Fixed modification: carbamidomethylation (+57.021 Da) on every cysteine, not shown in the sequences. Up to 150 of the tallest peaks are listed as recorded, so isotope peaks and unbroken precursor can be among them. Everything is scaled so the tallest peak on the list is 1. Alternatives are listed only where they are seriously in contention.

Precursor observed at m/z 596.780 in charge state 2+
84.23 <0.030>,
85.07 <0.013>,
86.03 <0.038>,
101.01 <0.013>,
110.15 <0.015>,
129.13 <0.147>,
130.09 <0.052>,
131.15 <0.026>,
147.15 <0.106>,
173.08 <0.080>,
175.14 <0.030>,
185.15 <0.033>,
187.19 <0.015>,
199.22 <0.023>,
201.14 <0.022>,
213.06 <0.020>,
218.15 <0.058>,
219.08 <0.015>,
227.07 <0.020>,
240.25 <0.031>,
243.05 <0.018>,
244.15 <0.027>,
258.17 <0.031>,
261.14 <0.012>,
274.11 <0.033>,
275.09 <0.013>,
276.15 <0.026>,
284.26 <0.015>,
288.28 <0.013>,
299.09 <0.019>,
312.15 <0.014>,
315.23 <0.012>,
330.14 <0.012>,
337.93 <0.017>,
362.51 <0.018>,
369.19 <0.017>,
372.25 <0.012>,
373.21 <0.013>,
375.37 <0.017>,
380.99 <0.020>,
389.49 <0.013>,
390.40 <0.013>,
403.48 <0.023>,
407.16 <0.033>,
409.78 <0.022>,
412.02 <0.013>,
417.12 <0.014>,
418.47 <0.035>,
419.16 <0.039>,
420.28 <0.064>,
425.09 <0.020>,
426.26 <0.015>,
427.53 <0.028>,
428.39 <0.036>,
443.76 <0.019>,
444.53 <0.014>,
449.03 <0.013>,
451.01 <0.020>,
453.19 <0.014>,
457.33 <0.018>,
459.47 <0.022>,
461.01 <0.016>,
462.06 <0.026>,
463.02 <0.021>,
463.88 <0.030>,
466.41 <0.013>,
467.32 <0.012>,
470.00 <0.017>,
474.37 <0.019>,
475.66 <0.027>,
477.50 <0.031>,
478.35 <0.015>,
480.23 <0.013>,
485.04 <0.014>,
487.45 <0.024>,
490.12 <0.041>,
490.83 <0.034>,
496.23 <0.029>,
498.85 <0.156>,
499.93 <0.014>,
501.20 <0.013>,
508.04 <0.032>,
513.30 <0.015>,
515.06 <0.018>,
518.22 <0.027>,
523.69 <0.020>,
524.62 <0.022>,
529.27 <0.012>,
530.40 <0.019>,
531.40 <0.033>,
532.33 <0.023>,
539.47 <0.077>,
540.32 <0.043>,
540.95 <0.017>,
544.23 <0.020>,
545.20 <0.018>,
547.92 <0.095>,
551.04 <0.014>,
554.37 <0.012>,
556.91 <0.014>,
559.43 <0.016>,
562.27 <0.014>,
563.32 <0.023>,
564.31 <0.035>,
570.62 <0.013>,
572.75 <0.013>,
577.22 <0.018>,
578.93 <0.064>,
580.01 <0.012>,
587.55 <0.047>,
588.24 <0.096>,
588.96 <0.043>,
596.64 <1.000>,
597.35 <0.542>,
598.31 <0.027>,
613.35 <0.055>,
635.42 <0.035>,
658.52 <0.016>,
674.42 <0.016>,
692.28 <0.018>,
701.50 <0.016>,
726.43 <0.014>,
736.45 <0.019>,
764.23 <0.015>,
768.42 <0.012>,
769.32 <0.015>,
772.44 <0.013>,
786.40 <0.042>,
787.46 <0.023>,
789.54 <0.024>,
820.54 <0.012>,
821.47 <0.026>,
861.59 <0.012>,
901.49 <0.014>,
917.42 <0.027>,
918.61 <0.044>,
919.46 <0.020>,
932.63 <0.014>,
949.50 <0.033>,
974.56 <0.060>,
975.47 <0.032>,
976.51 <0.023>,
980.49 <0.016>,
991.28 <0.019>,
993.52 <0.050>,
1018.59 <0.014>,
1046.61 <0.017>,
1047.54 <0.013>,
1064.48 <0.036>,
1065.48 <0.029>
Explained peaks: 101.01 -> a1, 129.13 -> y1-H2O, 147.15 -> y1, 227.07 -> b2-NH3, 244.15 -> b2, 276.15 -> y2, 372.25 -> b3, 407.16 -> y3, 501.20 -> b4, 563.32 -> y5, 587.55 -> p-H2O++, 692.28 -> y6, 768.42 -> b7-H2O, 786.40 -> b7, 787.46 -> b7 isotope, 821.47 -> y7, 917.42 -> b8, 949.50 -> y8, 1064.48 -> y9, 1065.48 -> y9 isotope
Best match: KDQEEGVMEK, 99%
Molecular formula: C48H81N13O20S
Cleavages seen: 8 of 9
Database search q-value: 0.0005
Protein: Metal cation symporter ZIP14 (SLC39A14, Q15043)
Protein positions: 267-276
Precursor neutral mass: 1191.545 Da

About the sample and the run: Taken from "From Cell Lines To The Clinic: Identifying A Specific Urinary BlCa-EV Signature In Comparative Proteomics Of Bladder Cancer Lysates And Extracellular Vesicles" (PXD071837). This one is from Homo sapiens. For digestion, trypsin was used. Run on Orbitrap Eclipse, fragmented with HCD. Fragment masses are of low resolution, good to about 0.5 m/z.